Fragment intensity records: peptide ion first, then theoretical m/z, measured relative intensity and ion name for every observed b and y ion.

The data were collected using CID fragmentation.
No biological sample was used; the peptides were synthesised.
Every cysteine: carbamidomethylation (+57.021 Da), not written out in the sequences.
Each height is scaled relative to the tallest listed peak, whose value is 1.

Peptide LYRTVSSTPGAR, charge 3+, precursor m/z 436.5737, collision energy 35
MZ=200.619|INT=0.33 = y4(2+)
MZ=303.178|INT=0.18 = y3
MZ=317.190|INT=0.05 = b5(2+)
MZ=338.175|INT=0.03 = y7(2+)
MZ=360.706|INT=0.08 = b6(2+)
MZ=400.230|INT=1.00 = y4
MZ=404.222|INT=0.03 = b7(2+)
MZ=454.745|INT=0.18 = b8(2+)
MZ=501.278|INT=0.05 = y5
MZ=503.272|INT=0.05 = b9(2+)
MZ=516.283|INT=0.05 = y10(2+)
MZ=588.310|INT=0.05 = y6
MZ=597.815|INT=0.05 = y11(2+)
MZ=633.372|INT=0.08 = b5
MZ=675.342|INT=0.08 = y7
MZ=720.404|INT=0.05 = b6
MZ=807.436|INT=0.03 = b7
MZ=908.484|INT=0.10 = b8

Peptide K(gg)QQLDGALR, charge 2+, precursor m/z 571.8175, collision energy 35
MZ=175.119|INT=0.06 = y1
MZ=288.203|INT=0.10 = y2
MZ=359.240|INT=0.06 = y3
MZ=371.204|INT=0.26 = b2
MZ=392.701|INT=0.04 = b6(2+)
MZ=416.262|INT=0.67 = y4
MZ=428.220|INT=0.02 = b7(2+)
MZ=450.749|INT=0.03 = y8(2+)
MZ=484.762|INT=0.06 = b8(2+)
MZ=499.262|INT=0.20 = b3
MZ=531.289|INT=0.45 = y5
MZ=612.346|INT=0.16 = b4
MZ=644.373|INT=0.40 = y6
MZ=727.373|INT=0.32 = b5
MZ=772.431|INT=1.00 = y7
MZ=784.395|INT=0.08 = b6
MZ=855.432|INT=0.09 = b7
MZ=900.490|INT=0.12 = y8
MZ=968.516|INT=0.12 = b8

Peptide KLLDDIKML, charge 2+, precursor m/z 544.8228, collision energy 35
MZ=242.186|INT=0.14 = b2
MZ=263.142|INT=0.33 = y2
MZ=355.270|INT=0.09 = b3
MZ=391.237|INT=0.15 = y3
MZ=413.755|INT=0.15 = b7(2+)
MZ=424.233|INT=0.02 = y7(2+)
MZ=470.297|INT=1.00 = b4
MZ=479.276|INT=0.93 = b8(2+)
MZ=504.321|INT=0.38 = y4
MZ=585.324|INT=0.45 = b5
MZ=619.348|INT=0.14 = y5
MZ=698.408|INT=0.41 = b6
MZ=734.375|INT=0.14 = y6
MZ=826.503|INT=0.79 = b7
MZ=847.459|INT=0.27 = y7
MZ=957.544|INT=0.08 = b8
MZ=960.543|INT=0.24 = y8

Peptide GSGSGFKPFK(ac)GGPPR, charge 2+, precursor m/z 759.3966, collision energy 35
MZ=369.224|INT=0.02 = y3
MZ=426.246|INT=0.02 = y4
MZ=483.267|INT=0.08 = y5
MZ=493.204|INT=0.03 = b6
MZ=513.298|INT=0.06 = y9(2+)
MZ=586.832|INT=0.02 = y10(2+)
MZ=615.343|INT=0.08 = y11(2+)
MZ=621.299|INT=0.03 = b7
MZ=653.373|INT=0.05 = y6
MZ=658.859|INT=0.03 = y12(2+)
MZ=687.370|INT=0.06 = y13(2+)
MZ=718.352|INT=0.01 = b8
MZ=730.886|INT=0.04 = y14(2+)
MZ=800.441|INT=0.03 = y7
MZ=865.420|INT=0.01 = b9
MZ=897.494|INT=1.00 = y8
MZ=1025.589|INT=0.13 = y9
MZ=1035.526|INT=0.04 = b10
MZ=1092.547|INT=0.01 = b11
MZ=1149.569|INT=0.03 = b12
MZ=1172.657|INT=0.02 = y10
MZ=1229.679|INT=0.02 = y11
MZ=1343.674|INT=0.01 = b14

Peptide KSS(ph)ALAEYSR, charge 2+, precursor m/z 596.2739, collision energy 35
MZ=175.119|INT=0.04 = y1
MZ=216.134|INT=0.07 = b2
MZ=262.151|INT=0.05 = y2
MZ=383.133|INT=0.04 = b3
MZ=384.170|INT=0.01 = b7(2+)
MZ=405.211|INT=0.03 = y7(2+)
MZ=425.214|INT=0.28 = y3
MZ=454.170|INT=0.05 = b4
MZ=465.702|INT=0.03 = b8(2+)
MZ=488.710|INT=0.05 = y8(2+)
MZ=509.218|INT=0.04 = b9(2+)
MZ=532.226|INT=0.39 = y9(2+)
MZ=554.257|INT=1.00 = y4
MZ=567.254|INT=0.18 = b5
MZ=625.294|INT=0.34 = y5
MZ=638.291|INT=0.04 = b6
MZ=738.378|INT=0.22 = y6
MZ=767.333|INT=0.09 = b7
MZ=809.415|INT=0.33 = y7
MZ=930.397|INT=0.11 = b8
MZ=976.414|INT=0.13 = y8
MZ=1017.429|INT=0.04 = b9
MZ=1063.446|INT=0.13 = y9